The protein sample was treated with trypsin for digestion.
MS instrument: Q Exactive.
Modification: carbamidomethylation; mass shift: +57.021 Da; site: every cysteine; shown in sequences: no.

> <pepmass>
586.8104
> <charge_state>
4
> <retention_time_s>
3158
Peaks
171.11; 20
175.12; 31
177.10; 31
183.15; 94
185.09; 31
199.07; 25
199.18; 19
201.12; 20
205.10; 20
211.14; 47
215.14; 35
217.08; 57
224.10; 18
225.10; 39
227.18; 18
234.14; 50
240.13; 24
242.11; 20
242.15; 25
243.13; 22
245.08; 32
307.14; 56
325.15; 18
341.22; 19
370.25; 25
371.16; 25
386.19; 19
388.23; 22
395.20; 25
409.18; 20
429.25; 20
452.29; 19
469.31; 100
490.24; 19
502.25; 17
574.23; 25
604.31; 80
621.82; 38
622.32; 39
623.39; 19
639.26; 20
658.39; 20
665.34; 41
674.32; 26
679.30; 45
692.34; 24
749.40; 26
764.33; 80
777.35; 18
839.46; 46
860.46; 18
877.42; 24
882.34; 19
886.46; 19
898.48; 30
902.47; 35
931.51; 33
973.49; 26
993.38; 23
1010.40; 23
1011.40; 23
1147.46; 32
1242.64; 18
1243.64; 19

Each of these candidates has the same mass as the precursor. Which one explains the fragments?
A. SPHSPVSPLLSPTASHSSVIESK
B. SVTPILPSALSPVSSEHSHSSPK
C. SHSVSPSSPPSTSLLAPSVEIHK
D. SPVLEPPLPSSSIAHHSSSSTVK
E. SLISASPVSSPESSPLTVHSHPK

A fits best. Matching the b and y ions to the spectrum gives 13 for A, 0 for B, 1 for C, 1 for D and 2 for E.

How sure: firm
Peak annotations:
- 234.14: y2+
- 749.40: y7+
- 886.46: y8+
- 973.49: y9+
- 1242.64: y12+
- 621.82: y12++
- 665.34: y13++
- 185.09: b2+
- 409.18: b4+
- 205.10: b4++
- 692.34: b7+
- 395.20: b8++
- 902.47: b9+
- 674.32: b7-H2O+
- 386.19: b8-H2O++
- 622.32: y12++ isotope
- 1243.64: y12+ isotope
Another precursor seems to contribute: KQLVPGSEFPLHQENSNMCK/4 at m/z 586.54, with y2+ 307.14, b3+ 370.25, b4+ 469.31, b6+ 623.39, y5+ 639.26, b8+ 839.46, y7+ 882.34, y8+ 1010.40, y9+ 1147.46